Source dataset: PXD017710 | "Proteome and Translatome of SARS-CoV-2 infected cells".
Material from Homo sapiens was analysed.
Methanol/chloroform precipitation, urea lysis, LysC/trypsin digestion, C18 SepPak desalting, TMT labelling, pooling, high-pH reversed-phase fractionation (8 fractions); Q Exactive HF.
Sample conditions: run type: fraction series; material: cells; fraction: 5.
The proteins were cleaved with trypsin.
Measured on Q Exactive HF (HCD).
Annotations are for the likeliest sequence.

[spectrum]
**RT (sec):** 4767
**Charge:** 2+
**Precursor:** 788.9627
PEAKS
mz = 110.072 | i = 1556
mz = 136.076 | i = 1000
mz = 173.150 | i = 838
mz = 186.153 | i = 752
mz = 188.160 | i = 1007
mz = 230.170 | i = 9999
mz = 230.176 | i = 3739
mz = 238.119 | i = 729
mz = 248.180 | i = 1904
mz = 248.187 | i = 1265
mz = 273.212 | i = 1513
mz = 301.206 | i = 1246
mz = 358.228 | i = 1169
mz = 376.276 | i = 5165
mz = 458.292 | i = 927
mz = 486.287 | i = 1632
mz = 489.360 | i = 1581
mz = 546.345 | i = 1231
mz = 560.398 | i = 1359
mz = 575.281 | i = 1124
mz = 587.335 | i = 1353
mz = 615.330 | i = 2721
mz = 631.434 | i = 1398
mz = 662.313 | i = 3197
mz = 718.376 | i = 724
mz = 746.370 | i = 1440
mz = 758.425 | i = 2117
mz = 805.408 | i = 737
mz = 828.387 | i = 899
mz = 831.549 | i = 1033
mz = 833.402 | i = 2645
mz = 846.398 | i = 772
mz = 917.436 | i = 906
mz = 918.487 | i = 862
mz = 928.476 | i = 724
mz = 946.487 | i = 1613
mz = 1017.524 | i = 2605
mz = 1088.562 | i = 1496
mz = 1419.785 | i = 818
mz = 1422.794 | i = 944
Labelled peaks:
376.276 → y1
489.360 → y2
560.398 → y3
631.434 → y4
831.549 → y6
301.206 → b1
358.228 → b2
486.287 → b3
615.330 → b4
746.370 → b5
833.402 → b6
946.487 → b7
1017.524 → b8
1088.562 → b9
928.476 → b7-H2O
273.212 → a1
458.292 → a3
587.335 → a4
718.376 → a5
805.408 → a6
918.487 → a7
230.170 → cleaved tag
Likeliest peptide: [+229.1629]-AGQEMSLAALK[+229.1629] (confident, 99%)
Mods: a TMT 6/10/11-plex tag on the N-terminus and a TMT 6/10/11-plex tag on K11; Elemental formula: C63[13C]8H123N15[15N]2O20S; Calculated mass: 1575.9060 Da; Precursor error: +3.1 ppm; Bonds covered: 10 of 10; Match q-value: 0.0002; Taxon: Homo sapiens; Order taken from the database: none